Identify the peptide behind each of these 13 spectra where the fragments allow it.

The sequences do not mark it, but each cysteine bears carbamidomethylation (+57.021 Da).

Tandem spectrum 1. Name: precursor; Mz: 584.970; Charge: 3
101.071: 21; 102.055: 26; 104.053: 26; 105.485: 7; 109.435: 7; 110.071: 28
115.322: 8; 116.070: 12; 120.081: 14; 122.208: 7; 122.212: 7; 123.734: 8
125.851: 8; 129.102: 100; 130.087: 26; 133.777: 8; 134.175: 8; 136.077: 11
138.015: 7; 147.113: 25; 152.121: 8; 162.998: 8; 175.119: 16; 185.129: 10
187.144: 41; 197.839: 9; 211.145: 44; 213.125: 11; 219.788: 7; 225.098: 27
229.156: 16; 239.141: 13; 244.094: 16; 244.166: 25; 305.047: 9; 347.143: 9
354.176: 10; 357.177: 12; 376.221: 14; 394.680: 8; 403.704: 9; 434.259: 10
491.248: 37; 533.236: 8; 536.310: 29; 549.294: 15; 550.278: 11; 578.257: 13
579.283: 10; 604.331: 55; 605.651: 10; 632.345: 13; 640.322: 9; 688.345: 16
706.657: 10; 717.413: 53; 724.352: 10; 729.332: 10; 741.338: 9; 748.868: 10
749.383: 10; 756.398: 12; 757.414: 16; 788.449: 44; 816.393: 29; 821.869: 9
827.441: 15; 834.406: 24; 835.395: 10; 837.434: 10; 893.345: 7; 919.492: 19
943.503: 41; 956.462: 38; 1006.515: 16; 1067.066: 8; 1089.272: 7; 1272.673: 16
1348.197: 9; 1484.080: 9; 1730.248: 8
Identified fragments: imm. Q at 101.071; imm. M at 104.053; imm. H at 110.071; a1 at 116.070; y1-18 at 129.102; y1-17 at 130.087; y1 at 147.113; a2 at 229.156; b2-18 at 239.141; internal PQQ at 354.176; internal LDQ at 357.177; y3 at 376.221; y4 at 491.248; parent-17^3 at 579.283; y5 at 604.331; b6-18 at 688.345; y6 at 717.413; y13^2 at 748.868; y7 at 788.449; b7-18 at 816.393; b7 at 834.406; y8 at 919.492; y11 at 1272.673
Interpretation: [+42.0106]-TLSHPQQMALLDQTK
Est. probability: 0.99

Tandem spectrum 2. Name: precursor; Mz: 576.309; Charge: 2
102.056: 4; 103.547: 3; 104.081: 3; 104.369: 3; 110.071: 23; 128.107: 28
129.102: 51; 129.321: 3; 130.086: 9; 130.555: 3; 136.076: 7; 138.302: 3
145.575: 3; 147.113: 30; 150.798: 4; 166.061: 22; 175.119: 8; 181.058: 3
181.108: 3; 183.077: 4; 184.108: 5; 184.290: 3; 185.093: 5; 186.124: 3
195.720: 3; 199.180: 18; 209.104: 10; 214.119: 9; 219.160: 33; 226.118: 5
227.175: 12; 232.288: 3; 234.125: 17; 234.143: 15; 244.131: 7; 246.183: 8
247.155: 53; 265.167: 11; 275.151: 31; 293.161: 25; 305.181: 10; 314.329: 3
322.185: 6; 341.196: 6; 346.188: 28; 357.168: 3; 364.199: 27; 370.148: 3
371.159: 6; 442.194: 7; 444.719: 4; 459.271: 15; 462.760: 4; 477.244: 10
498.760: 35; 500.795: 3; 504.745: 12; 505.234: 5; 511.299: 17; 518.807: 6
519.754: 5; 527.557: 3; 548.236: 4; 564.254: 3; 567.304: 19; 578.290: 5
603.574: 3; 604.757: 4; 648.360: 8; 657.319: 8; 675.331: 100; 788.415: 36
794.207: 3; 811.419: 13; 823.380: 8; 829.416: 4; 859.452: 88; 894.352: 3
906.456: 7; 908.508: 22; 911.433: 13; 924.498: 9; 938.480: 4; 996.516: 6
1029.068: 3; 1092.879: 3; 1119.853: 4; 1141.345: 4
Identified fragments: imm. H at 110.071; a1 at 128.107; y1-18 at 129.102; y1-17 at 130.086; y1 at 147.113; internal HA-28 at 181.108; internal HA at 209.104; y2 at 234.143; a2 at 265.167; b2-18 at 275.151; b2 at 293.161; y3 at 305.181; internal HAL at 322.185; b3-18 at 346.188; b3 at 364.199; internal PTGD at 371.159; internal PTGDA at 442.194; b4-18 at 459.271; y10^2 at 498.760; parent-18^2 at 567.304; y7-18 at 657.319; y7 at 675.331; y8 at 788.415; b8-18 at 829.416; y9 at 859.452; y10 at 996.516
Interpretation: [+42.0106]-IHALPTGDASK
Est. probability: 0.99

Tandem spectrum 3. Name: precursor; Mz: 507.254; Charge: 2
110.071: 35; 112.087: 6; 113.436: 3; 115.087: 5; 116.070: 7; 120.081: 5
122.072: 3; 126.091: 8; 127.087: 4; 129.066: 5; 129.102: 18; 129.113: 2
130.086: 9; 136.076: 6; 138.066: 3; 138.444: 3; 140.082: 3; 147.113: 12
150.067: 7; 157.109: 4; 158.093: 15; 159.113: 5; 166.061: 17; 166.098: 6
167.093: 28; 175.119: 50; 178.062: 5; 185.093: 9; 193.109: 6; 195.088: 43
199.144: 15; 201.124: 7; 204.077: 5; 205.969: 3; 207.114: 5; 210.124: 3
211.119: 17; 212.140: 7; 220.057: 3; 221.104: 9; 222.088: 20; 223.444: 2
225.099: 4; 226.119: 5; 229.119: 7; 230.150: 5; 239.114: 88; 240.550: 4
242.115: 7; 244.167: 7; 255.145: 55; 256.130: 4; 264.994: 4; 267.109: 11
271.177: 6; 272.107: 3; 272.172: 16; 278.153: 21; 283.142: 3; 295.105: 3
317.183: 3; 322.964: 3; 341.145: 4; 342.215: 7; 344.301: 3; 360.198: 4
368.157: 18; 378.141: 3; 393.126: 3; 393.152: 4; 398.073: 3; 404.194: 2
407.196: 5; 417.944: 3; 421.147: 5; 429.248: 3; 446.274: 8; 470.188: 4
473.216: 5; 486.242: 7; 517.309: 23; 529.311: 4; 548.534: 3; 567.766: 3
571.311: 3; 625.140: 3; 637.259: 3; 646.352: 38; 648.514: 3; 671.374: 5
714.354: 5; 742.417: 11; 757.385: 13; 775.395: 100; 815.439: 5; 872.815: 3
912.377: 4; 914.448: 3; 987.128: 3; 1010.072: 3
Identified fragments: imm. H at 110.071; imm. R-17 at 112.087; imm. R at 129.113; y1-18 at 157.109; y1-17 at 158.093; y1 at 175.119; a2 at 211.119; b2-18 at 221.104; b2 at 239.114; internal HE at 267.109; y2-17 at 271.177; y3-17 at 342.215; b3 at 368.157; y4-17 at 429.248; y4 at 446.274; y5 at 517.309; b6-18 at 637.259; y6 at 646.352; y7-18 at 757.385; y7 at 775.395
Interpretation: THEEASALR
Est. probability: 0.99

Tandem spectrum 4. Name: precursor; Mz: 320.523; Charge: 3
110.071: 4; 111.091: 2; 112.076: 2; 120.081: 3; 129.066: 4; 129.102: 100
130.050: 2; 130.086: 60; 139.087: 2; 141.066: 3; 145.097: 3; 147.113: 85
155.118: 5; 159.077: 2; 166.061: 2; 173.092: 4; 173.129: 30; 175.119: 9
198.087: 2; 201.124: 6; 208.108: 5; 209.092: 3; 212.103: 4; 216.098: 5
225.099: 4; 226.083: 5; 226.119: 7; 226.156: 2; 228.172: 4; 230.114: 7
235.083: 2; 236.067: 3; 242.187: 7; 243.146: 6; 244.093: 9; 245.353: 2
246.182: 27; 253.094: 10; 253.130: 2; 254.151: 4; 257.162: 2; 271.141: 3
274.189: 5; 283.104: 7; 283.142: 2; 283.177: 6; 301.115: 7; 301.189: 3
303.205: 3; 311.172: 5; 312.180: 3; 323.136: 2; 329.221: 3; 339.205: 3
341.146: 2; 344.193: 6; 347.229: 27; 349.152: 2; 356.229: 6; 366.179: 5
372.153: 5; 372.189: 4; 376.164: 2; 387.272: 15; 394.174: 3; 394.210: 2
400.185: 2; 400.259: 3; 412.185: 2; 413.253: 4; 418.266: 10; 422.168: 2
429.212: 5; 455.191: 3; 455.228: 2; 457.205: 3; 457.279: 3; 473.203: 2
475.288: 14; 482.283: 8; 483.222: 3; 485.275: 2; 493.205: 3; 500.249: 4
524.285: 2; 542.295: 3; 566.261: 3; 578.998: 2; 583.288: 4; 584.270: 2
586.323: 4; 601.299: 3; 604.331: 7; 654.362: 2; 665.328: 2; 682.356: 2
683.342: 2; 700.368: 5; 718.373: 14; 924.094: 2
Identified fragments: internal GA at 129.066; y1-18 at 129.102; y1-17 at 130.086; internal AT-28 at 145.097; y1 at 147.113; internal AT at 173.092; y4-17^2 at 201.124; internal GAT-18 at 212.103; internal NE-28 at 216.098; internal NE-18 at 226.083; y2-18 at 228.172; internal GAT at 230.114; b2 at 242.187; internal KN at 243.146; internal NE at 244.093; y2 at 246.182; internal NEG-18 at 283.104; internal NEG at 301.115; y3-18 at 329.221; b3-17 at 339.205; y3 at 347.229; b3 at 356.229; internal NEGA at 372.153; internal KNE at 372.189; y4-18 at 400.259; y4 at 418.266; internal KNEG at 429.212; y5-18 at 457.279; y5 at 475.288; b4 at 485.275; b5-18 at 524.285; b5 at 542.295; y6-18 at 586.323; y6 at 604.331; y7-18 at 700.368; y7 at 718.373
Interpretation: LKNEGATVK
Est. probability: 0.99

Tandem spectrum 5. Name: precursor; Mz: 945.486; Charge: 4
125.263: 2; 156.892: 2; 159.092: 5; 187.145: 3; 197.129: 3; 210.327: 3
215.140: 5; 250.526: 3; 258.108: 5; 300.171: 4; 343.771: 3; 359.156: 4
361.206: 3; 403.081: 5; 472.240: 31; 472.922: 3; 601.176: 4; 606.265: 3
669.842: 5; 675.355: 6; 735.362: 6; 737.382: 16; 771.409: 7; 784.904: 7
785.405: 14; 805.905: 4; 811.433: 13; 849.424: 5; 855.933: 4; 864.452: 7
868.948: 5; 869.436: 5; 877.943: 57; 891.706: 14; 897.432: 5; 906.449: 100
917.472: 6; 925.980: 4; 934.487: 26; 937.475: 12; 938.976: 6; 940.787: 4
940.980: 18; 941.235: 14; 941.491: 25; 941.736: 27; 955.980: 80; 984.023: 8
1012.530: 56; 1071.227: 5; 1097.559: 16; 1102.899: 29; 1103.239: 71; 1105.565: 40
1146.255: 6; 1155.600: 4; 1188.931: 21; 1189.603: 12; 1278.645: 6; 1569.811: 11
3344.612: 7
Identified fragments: imm. W at 159.092; a2 at 187.145; b2-18 at 197.129; b2 at 215.140; internal EQ at 258.108; internal WI at 300.171; internal TEQ at 359.156; b4 at 472.240; b12^2 at 669.842; y19^3 at 675.355; b13^2 at 735.362; y20^3 at 737.382; b14^2 at 784.904; y7-17 at 785.405; y14^2 at 805.905; y15^2 at 849.424; b8-18 at 864.452; b15-18^2 at 868.948; b15-17^2 at 869.436; b15^2 at 877.943; y32^4 at 891.706; y17-18^2 at 897.432; y17^2 at 906.449; b16-17^2 at 925.980; b16^2 at 934.487; parent-17^4 at 940.980; parent-17^4 iso1 at 941.235; parent-17^4 iso2 at 941.491; parent-17^4 iso3 at 941.736; y18^2 at 955.980; b17^2 at 984.023; b18^2 at 1012.530; y30^3 at 1102.899; y30^3 iso1 at 1103.239; y20^2 at 1105.565
Interpretation: LTEQPELANKVDMVWIVGGSSVYKEAMNHPGHLK picked at isotope +1
Est. probability: 0.90

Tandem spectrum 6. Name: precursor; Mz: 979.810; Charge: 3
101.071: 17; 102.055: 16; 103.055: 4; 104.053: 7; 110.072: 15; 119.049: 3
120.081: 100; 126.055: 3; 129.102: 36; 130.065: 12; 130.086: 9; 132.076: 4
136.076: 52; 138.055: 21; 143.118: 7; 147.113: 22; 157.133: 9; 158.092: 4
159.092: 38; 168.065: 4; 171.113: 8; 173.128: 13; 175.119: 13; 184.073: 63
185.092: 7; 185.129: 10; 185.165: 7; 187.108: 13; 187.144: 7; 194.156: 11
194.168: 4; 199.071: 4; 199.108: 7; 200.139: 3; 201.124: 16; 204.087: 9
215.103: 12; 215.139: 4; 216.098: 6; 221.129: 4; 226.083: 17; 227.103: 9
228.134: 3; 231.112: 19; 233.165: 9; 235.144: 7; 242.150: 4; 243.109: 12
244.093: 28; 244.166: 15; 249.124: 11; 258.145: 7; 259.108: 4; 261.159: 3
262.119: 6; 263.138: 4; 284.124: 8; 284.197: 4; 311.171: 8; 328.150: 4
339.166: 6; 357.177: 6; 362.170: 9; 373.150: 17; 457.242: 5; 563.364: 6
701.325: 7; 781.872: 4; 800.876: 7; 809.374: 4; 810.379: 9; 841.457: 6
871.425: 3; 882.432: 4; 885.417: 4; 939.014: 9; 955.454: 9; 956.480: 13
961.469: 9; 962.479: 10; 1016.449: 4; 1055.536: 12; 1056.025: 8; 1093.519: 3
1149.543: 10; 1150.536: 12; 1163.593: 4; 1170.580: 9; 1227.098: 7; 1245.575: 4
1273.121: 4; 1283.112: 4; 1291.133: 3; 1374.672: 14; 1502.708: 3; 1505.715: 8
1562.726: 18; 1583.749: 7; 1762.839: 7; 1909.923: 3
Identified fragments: imm. Q at 101.071; a1 at 102.055; imm. M at 104.053; imm. F at 120.081; imm. Y at 136.076; y1-17 at 158.092; y1 at 175.119; y3-17^2 at 200.139; a2 at 216.098; b2-18 at 226.083; b2 at 244.093; internal SLG at 258.145; b3-18 at 339.166; b3 at 357.177; internal FDV at 362.170; y4 at 563.364; y13^2 at 781.872; b7-18 at 809.374; b7-17 at 810.379; y6 at 841.457; y16^2 at 955.454; y7 at 956.480; y8 at 1055.536; y9 at 1170.580; b12 at 1374.672; y12 at 1505.715; b14 at 1562.726; y15 at 1762.839; y16 at 1909.923
Interpretation: ENIQDNISLFSLGMGFDVDYDFLKR picked at isotope +1
Est. probability: 0.75
Not ruled out: ENIQDN[+0.9840]ISLFSLGMGFDVDYDFLKR 0.10

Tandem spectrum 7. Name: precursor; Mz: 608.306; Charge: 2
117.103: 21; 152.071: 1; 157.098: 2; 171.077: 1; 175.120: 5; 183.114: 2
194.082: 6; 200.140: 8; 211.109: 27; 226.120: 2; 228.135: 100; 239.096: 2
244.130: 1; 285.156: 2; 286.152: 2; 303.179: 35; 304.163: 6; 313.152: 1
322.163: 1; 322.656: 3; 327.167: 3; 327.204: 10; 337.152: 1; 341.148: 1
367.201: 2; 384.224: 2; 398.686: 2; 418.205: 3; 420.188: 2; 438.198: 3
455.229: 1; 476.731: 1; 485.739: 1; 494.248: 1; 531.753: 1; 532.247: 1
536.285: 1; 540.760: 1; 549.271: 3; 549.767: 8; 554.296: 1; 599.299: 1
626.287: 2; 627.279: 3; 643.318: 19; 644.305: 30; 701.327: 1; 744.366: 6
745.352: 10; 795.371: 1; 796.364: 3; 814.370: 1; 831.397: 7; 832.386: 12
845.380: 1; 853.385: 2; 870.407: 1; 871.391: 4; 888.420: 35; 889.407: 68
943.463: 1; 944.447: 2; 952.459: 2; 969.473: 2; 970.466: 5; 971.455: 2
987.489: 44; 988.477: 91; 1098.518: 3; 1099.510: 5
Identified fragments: internal VG at 157.098; y1 at 175.120; a2 at 200.140; b2-17 at 211.109; internal VGS-18 at 226.120; b2 at 228.135; internal VGS at 244.130; internal QVG at 285.156; y2-17 at 286.152; y2 at 303.179; y5^2 at 322.656; b3 at 327.204; b4-17 at 367.201; b4 at 384.224; y3 at 418.205; y9-18^2 at 485.739; y10-18^2 at 549.767; b6-18 at 554.296; parent-18^2 at 599.299; y5-18 at 626.287; y5-17 at 627.279; y5 at 644.305; y6 at 745.352; y7-18 at 814.370; y7 at 832.386; y8-18 at 871.391; y8 at 889.407; y9-18 at 970.466; y9-17 at 971.455; y9 at 988.477; y10-18 at 1098.518; y10-17 at 1099.510
Interpretation: VQVGSTPQ[+0.9840]DQR
Est. probability: 0.95

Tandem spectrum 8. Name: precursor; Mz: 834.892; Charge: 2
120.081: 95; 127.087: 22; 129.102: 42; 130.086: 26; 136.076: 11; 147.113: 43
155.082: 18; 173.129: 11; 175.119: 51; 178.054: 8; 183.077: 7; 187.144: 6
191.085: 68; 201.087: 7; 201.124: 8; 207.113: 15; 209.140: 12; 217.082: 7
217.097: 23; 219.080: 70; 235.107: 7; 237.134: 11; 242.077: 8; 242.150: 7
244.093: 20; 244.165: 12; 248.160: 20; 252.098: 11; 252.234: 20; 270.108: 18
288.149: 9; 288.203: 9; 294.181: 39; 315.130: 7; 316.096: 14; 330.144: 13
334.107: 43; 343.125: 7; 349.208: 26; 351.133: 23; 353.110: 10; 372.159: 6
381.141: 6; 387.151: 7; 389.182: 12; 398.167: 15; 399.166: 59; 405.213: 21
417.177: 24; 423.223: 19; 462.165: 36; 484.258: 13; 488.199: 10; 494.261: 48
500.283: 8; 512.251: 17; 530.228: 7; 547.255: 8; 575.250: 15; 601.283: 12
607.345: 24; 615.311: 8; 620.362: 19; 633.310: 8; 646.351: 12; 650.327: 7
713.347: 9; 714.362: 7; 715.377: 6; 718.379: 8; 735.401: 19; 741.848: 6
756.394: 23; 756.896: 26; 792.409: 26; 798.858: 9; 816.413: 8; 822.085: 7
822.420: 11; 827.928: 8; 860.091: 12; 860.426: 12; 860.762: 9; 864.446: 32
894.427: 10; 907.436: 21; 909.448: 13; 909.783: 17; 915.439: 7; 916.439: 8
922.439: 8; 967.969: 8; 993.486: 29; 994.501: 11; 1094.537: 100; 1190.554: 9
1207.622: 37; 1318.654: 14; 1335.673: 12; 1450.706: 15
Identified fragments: imm. F at 120.081; y1-18 at 129.102; y1-17 at 130.086; y1 at 147.113; b2-64 at 155.082; internal AE-18 at 183.077; a2 at 191.085; internal AE at 201.087; b2 at 219.080; internal QL at 242.150; internal DQ at 244.093; b3-64 at 270.108; y2 at 294.181; internal ADQ at 315.130; b3-18 at 316.096; b3 at 334.107; internal EEQ at 387.151; b4-64 at 398.167; y3-18 at 405.213; y3 at 423.223; b4 at 462.165; internal TEEQ at 488.199; y4 at 494.261; a5 at 547.255; b5 at 575.250; y5 at 607.345; y6-17 at 718.379; y6 at 735.401; y7 at 864.446; y8 at 993.486; y9 at 1094.537; y10 at 1207.622; y11-17 at 1318.654; y11 at 1335.673; y12 at 1450.706
Interpretation: M[+15.9949]ADQLTEEQIAEFK
Est. probability: 0.99

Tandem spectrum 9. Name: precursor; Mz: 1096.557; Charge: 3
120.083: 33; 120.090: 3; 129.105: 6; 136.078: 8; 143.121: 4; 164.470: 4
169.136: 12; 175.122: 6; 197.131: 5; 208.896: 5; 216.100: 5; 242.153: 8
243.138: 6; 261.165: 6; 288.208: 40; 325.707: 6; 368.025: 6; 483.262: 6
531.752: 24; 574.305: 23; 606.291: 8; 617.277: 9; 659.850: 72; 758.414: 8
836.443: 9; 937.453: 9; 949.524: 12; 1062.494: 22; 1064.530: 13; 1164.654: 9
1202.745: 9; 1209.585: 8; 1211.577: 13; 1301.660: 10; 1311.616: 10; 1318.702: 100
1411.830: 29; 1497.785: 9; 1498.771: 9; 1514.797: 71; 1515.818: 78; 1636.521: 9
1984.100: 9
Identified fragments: imm. F at 120.083; imm. Y at 136.078; y1 at 175.122; y2 at 288.208; internal PGSQL at 483.262; y5 at 574.305; y12^2 at 659.850; y7 at 836.443; y8 at 949.524; b11 at 1211.577; y12-17 at 1301.660; y12 at 1318.702; y14-17 at 1497.785
Interpretation: MATLVMQSMAFLQSSFPVPGSQLYVNGDLR
Est. probability: 0.60

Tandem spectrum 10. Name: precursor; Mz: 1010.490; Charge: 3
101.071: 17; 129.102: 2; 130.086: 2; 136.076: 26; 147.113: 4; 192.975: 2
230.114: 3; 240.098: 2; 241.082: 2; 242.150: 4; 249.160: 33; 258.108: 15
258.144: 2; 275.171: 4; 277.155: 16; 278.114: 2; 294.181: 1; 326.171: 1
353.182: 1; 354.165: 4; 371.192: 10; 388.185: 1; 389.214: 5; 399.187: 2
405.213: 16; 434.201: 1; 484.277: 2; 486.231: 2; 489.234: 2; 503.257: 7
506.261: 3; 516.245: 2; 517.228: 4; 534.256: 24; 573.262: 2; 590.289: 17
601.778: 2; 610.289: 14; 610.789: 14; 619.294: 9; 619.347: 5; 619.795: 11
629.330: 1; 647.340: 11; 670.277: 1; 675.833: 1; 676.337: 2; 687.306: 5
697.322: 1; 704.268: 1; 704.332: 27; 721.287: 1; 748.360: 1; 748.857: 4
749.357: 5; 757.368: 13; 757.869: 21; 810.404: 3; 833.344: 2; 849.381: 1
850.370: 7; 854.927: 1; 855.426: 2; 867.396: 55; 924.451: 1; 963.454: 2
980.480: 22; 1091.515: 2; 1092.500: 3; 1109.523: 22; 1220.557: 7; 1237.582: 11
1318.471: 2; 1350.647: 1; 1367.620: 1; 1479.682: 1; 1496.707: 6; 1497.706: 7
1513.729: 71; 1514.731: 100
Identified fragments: imm. Q at 101.071; y1-18 at 129.102; y1-17 at 130.086; imm. Y at 136.076; y1 at 147.113; internal QE-28 at 230.114; internal QE-18 at 240.098; internal LQ at 242.150; internal YL-28 at 249.160; internal QE at 258.108; y2-17 at 258.144; y2 at 275.171; internal YL at 277.155; internal YN at 278.114; internal LQE-18 at 353.182; internal LQE at 371.192; y3 at 389.214; internal YLQ at 405.213; y7^2 at 434.201; internal LQEI at 484.277; y4-17 at 486.231; y4 at 503.257; internal YLQE at 534.256; y5-17 at 573.262; y5 at 590.289; y10-18^2 at 610.289; y10-18^2 iso1 at 610.789; y10^2 at 619.294; y10^2 iso1 at 619.795; y11^2 at 675.833; y11^2 iso1 at 676.337; y6-17 at 687.306; y6 at 704.332; y12-18^2 at 748.360; y12-17^2 at 748.857; y12-17^2 iso1 at 749.357; y12^2 at 757.368; y12^2 iso1 at 757.869; y7-18 at 849.381; y7-17 at 850.370; y7 at 867.396; y8-17 at 963.454; y8 at 980.480; y9-18 at 1091.515; y9-17 at 1092.500; y9 at 1109.523; y10-17 at 1220.557; y10 at 1237.582; y12-17 at 1496.707; y12-17 iso1 at 1497.706; y12 at 1513.729; y12 iso1 at 1514.731
Interpretation: [+43.0058]-YEASILTHDSSIRYLQEIYNSNNQK
Est. probability: 0.99

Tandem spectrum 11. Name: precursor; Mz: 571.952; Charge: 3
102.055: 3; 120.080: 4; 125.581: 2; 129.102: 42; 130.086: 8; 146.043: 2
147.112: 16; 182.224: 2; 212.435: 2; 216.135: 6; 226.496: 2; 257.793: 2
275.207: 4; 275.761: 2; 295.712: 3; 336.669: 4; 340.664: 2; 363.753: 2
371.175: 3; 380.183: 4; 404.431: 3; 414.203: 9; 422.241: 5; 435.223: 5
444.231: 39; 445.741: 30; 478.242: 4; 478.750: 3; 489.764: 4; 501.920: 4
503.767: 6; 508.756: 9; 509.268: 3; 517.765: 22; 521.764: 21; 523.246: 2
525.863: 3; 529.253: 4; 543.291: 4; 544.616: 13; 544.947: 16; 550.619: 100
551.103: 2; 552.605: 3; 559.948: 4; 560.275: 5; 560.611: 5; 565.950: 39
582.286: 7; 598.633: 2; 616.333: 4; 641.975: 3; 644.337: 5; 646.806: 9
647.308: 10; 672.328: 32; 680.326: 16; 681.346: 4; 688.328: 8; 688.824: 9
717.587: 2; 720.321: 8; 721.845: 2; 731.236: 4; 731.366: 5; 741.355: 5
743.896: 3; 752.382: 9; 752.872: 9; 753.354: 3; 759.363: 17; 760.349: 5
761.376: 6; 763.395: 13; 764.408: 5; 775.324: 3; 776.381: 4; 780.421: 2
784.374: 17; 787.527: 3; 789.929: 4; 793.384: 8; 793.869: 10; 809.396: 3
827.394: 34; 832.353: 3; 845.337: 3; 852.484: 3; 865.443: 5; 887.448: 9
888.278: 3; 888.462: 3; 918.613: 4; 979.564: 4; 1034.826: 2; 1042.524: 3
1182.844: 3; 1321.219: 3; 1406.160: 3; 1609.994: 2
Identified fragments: imm. E at 102.055; imm. F at 120.080; y1-18 at 129.102; y1-17 at 130.086; y1 at 147.112; internal SK at 216.135; y2 at 275.207; b5^2 at 336.669; y5^2 at 340.664; b6-18^2 at 371.175; b6^2 at 380.183; y6^2 at 414.203; y3 at 422.241; b7-18^2 at 435.223; b7^2 at 444.231; y7^2 at 478.242; y8-64^2 at 489.764; b8-18^2 at 508.756; b8^2 at 517.765; y8^2 at 521.764; b4 at 543.291; parent-64^3 at 550.619; parent-18^3 at 565.950; b9^2 at 582.286; a5 at 644.337; b10^2 at 646.806; b10^2 iso1 at 647.308; b5 at 672.328; y5 at 680.326; b11^2 at 720.321; a6 at 731.366; b6-18 at 741.355; b6 at 759.363; y6-64 at 763.395; b12^2 at 784.374; y6-18 at 809.396; y6 at 827.394; b7 at 887.448; y8 at 1042.524
Interpretation: RKEEESKFEEM[+15.9949]KK
Est. probability: 0.99

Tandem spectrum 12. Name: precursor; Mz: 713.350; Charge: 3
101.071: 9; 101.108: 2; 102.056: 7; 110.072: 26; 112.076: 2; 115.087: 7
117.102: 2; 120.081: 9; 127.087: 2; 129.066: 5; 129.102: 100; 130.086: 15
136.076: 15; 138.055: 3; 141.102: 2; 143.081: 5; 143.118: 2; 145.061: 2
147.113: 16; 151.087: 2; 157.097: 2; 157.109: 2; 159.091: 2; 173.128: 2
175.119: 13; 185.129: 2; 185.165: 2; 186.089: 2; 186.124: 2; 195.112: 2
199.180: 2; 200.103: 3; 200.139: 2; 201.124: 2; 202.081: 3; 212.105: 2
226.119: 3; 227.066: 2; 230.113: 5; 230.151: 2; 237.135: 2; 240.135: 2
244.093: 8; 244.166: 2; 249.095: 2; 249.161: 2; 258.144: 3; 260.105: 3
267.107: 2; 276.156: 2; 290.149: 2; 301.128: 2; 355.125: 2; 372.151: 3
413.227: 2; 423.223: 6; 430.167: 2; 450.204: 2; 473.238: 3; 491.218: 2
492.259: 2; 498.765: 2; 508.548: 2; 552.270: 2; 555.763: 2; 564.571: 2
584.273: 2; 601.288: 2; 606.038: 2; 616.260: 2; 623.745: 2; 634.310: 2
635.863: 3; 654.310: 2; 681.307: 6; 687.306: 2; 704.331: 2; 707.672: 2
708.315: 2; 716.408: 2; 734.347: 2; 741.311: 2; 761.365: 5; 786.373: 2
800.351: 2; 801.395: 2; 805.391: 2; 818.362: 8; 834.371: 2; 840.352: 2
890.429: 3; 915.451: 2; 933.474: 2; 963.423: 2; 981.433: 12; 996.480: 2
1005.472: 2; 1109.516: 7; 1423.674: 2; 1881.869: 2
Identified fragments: imm. Q at 101.071; a1 at 101.108; imm. E at 102.056; imm. H at 110.072; imm. F at 120.081; y1-18 at 129.102; y1-17 at 130.086; imm. Y at 136.076; y1 at 147.113; b2 at 230.151; y2-18 at 258.144; y2 at 276.156; internal QDQ at 372.151; y3 at 423.223; b4 at 473.238; y7^2 at 491.218; y4 at 552.270; b5-17 at 584.273; b5 at 601.288; y5 at 681.307; y6-18 at 800.351; b7 at 801.395; y6 at 818.362; y14^2 at 890.429; b8 at 915.451; y7-18 at 963.423; y7 at 981.433; y16-17^2 at 996.480; y8 at 1109.516; y11 at 1423.674
Interpretation: KTQDQISNIKYHEEFEK picked at isotope +1
Est. probability: 0.45
Not ruled out: KTQDQISN[+0.9840]IKYHEEFEK 0.35; KTQDQ[+0.9840]ISNIKYHEEFEK 0.05

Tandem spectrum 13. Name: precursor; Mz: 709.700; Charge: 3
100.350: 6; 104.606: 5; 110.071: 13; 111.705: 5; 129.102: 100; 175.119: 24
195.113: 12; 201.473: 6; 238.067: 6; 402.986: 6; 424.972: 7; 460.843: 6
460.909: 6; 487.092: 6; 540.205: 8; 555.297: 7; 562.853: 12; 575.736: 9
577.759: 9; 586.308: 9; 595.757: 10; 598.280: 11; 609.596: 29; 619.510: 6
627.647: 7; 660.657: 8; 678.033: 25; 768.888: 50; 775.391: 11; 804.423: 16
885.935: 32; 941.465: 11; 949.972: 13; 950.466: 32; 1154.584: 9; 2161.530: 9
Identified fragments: y1 at 175.119; b10-18^2 at 555.297; y14^2 at 768.888; y7 at 775.391; y15^2 at 804.423; y16^2 at 885.935; y17-18^2 at 941.465; y17^2 at 950.466; y11 at 1154.584
Interpretation: KVQ[+0.9840]YAPERPGPQPTAETTR
Est. probability: 0.85

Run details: Biological source: Homo sapiens. Proteolysis was carried out with trypsin. Frag. method: HCD.